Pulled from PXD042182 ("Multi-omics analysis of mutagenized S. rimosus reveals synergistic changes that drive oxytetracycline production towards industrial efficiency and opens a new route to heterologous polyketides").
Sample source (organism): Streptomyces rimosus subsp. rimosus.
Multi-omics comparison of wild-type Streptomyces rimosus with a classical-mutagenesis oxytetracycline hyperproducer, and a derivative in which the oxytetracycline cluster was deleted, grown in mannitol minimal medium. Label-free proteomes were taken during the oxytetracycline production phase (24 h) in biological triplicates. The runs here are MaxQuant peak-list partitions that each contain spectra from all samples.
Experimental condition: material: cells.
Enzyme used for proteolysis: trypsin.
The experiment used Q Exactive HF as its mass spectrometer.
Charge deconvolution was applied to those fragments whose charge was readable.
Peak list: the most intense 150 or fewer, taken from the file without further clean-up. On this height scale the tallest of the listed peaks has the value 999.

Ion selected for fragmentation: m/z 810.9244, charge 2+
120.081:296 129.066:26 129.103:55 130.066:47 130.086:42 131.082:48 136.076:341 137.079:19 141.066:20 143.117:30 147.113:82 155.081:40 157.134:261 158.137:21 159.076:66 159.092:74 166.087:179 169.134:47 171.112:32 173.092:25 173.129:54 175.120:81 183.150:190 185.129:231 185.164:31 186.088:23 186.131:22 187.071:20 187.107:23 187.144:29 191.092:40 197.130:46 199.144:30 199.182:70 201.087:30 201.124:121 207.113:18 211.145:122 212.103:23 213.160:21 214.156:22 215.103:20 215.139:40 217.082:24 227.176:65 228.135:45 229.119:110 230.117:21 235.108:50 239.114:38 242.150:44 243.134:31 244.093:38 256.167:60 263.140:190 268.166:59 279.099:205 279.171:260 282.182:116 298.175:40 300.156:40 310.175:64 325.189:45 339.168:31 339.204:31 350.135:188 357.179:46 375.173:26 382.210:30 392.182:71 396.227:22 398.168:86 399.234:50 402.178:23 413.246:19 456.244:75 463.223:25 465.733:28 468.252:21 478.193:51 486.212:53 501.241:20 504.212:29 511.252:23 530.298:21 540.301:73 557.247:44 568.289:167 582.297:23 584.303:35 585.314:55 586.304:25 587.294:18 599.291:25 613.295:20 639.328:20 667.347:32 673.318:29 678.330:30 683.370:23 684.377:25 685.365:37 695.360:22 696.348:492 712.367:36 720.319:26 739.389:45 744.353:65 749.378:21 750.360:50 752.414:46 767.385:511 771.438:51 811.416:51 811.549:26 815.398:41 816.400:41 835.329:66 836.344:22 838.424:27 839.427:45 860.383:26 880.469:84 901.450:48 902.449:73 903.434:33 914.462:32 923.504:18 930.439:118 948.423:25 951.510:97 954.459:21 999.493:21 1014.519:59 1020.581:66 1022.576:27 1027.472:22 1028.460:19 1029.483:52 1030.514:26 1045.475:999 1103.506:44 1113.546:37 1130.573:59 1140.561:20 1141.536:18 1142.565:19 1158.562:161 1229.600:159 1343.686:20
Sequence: AIPIGGGWQAYDLLF [99%]
Chemical formula: C79H113N17O20
Bond coverage: 8 of 14
From protein: VCBS repeat-containing protein (SRIMR7_05710, A0ABY3YUD6)
Residues: 278-292
Protein's organism: Streptomyces rimosus
Order not fixed by the main ion series: A1-I2, I4-W8, Y11-D12
Fragment ions: 120.08 is immonium F, 136.08 is immonium Y, 137.08 is immonium Y isotope, 157.13 is a2+, 158.14 is a2+ isotope, 159.09 is immonium W, 166.09 is y1+, 185.13 is b2+, 186.13 is b2+ isotope, 228.14 is int IGG, 268.17 is int PIG, 279.17 is y2+, 282.18 is b3+, 325.19 is int PIGG, 350.14 is int AYD, 382.21 is int PIGGG, 392.18 is int YDL, 463.22 is int AYDL, 478.19 is int QAYD, 568.29 is int PIGGGW, 752.41 is b8+, 880.47 is b9+, 951.51 is b10+, 1229.60 is b12+